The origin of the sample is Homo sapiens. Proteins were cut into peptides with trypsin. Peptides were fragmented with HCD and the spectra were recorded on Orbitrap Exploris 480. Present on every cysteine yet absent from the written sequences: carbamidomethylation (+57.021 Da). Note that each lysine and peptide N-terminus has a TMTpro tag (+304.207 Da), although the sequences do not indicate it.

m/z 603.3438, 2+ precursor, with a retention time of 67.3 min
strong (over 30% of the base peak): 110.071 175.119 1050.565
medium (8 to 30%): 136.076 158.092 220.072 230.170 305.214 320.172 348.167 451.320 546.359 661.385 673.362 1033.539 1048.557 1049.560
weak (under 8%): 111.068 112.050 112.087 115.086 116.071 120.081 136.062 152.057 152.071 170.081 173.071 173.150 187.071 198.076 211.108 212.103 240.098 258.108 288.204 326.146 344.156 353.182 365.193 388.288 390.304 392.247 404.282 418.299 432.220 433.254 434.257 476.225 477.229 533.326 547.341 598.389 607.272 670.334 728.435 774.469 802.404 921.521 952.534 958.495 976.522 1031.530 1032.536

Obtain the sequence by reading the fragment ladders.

Precursor m/z 603.3438, charge 2+, neutral mass 1204.673 Da.

y-ion ladder, read starting at the C-terminus, from H2O plus a proton (19.018):
y1 175.119: +156.101 = R
y 432.220: +257.101 = a gap (could be A + W, or C(+57.02) + P, or E + Q, in either order)
y 673.362: +241.142 = a gap (could be L/I + Q, in either order)
y 802.404: +129.042 = E
Spacing between the final y ion and MH+: 403.28 = V with the terminal +304.21

Stepping through the b ions from the N-terminus, beginning from a proton (1.007):
b1 404.282: +403.275 = V with the terminal +304.21
b2 533.326: +129.044 = E
b3 661.385: +128.059 = Q
b4 774.469: +113.084 = L/I

Putting the steps together: VEQL{257.101}R. This is not a full sequence. Any L could be I.

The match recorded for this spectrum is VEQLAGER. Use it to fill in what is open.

Gap 257.101 -> AGE (257.101)
The peptide's calculated mass is 1204.674 Da.

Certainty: highly likely
Labelled peaks: 175.119 is y1 | 432.220 is y4 | 673.362 is y6 | 802.404 is y7 | 404.282 is b1 | 533.326 is b2 | 661.385 is b3 | 774.469 is b4 | 158.092 is y1-NH3 | 344.156 is y3-NH3 | 112.087 is imm. R-NH3 | 305.214 is cleaved tag